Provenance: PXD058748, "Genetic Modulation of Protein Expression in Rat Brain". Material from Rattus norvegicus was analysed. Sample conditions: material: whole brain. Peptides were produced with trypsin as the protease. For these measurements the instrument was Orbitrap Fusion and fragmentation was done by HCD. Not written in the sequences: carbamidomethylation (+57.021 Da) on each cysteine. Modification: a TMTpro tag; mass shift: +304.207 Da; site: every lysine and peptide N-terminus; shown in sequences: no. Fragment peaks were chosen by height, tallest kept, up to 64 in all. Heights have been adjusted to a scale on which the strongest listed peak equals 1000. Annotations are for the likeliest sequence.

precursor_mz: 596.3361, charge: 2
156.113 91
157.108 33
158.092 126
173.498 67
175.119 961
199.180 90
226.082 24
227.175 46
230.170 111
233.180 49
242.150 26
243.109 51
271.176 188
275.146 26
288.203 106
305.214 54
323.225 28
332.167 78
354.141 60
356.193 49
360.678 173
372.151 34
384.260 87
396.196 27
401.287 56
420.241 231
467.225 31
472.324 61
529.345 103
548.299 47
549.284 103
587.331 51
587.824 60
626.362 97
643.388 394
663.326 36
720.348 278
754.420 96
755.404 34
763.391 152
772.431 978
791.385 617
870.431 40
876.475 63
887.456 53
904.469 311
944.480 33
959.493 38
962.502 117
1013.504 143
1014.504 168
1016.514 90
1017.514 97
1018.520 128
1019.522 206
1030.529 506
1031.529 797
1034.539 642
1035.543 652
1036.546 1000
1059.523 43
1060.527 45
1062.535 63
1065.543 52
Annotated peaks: 772.43 (y7+), 175.12 (y1+), 791.39 (b5+), 643.39 (y6+), 904.47 (b6+), 720.35 (b4+), 420.24 (b1+), 271.18 (y2-NH3+), 763.39 (a5+), 158.09 (y1-NH3+), 288.20 (y2+), 549.28 (b2+), 529.35 (y5+), 626.36 (y6-NH3+), 754.42 (y7-H2O+), 199.18 (internal-LI-CO), 384.26 (y3-NH3+), 876.48 (a6+), 472.32 (y4+), 587.82 (p-NH3++), 401.29 (y3+), 305.21 (whole tag), 243.11 (internal-NGA), 587.33 (p-H2O++), 356.19 (internal-NGAL), 227.18 (internal-LI), 663.33 (b3+), 372.15 (internal-ENGA), 755.40 (y7-NH3+), 157.11 (y1-H2O+), 242.15 (internal-GAL)
Sequences that fit: {"DENGALIR": 0.99}
Formula: C44[13C]7H87N13[15N]2O17; Calculated monoisotopic mass: 1190.6580 Da; Mass error: -0.3 ppm; Matched intensity: 49%; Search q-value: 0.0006; Neutral mass: 1190.658 Da